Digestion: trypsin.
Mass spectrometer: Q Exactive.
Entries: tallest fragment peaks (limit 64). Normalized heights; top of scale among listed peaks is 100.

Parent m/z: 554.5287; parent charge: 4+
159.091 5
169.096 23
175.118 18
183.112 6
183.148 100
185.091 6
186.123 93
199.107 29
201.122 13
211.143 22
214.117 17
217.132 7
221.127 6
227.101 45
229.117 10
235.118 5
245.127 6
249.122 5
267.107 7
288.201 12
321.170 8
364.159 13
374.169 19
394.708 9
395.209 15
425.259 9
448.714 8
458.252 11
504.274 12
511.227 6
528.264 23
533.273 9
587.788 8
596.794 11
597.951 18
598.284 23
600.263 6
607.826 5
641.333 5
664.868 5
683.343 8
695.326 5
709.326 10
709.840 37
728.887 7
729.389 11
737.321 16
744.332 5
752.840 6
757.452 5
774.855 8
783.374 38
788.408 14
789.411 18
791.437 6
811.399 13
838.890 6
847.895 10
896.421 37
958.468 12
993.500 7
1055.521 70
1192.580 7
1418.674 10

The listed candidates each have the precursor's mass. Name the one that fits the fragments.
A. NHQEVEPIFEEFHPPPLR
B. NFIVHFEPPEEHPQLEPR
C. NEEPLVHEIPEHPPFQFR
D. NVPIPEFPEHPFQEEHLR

(D)
Matched fragment ions of the b and y series: 3 for A, 1 for B, 1 for C and 17 for D.

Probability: 0.99
Interpreted peaks: 175.118 y1, 183.148 int. PI-CO, 186.123 a2, 199.107 int. PE-CO, 211.143 int. PI, 214.117 b2, 217.132 int. FP-CO, 227.101 int. PE, 235.118 int. HP, 245.127 int. FP, 267.107 int. EH, 288.201 y2, 364.159 int. PEH, 374.169 int. PEF, 425.259 y3, 504.274 b5-NH3, 511.227 int. FPEH, 528.264 y8²⁺, 587.788 y9-H2O²⁺, 596.794 y9²⁺, 597.951 y14³⁺, 598.284 y14³⁺ M+1, 600.263 int. PEFPE, 683.343 y5, 709.840 y11²⁺, 737.321 int. PEFPEH, 774.855 y12-NH3²⁺, 783.374 y12²⁺, 811.399 y6, 838.890 y13-H2O²⁺, 847.895 y13²⁺, 896.421 y14²⁺, 958.468 y7, 1055.521 y8, 1192.580 y9, 1418.674 y11